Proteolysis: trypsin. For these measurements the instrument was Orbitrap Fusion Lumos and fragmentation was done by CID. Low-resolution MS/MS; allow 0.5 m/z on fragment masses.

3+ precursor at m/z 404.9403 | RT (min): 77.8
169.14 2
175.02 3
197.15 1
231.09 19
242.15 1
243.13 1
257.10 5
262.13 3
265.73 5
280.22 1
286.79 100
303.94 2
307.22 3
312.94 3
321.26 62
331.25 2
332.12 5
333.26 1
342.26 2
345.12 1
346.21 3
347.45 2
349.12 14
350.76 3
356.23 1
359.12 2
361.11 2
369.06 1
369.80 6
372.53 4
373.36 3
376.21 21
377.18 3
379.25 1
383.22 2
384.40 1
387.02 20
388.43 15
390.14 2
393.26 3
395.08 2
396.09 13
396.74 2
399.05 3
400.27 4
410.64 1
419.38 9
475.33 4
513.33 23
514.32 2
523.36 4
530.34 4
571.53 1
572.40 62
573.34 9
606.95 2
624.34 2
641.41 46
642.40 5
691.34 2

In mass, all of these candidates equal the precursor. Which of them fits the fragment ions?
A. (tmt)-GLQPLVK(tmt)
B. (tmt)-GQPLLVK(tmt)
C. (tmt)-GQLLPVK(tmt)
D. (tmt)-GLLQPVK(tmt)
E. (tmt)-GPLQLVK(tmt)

Option D.

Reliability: confident, 99%
Fragment annotation:
| m/z | ion |
|---|---|
| 286.79 | y3(2+) |
| 321.26 | b4(2+) |
| 350.76 | y4(2+) |
| 369.80 | b5(2+) |
| 376.21 | y1 |
| 377.18 | y1 iso1 |
| 400.27 | b2 |
| 419.38 | b6(2+) |
| 475.33 | y2 |
| 513.33 | b3 |
| 514.32 | b3 iso1 |
| 572.40 | y3 |
| 573.34 | y3 iso1 |
| 641.41 | b4 |
| 642.40 | b4 iso1 |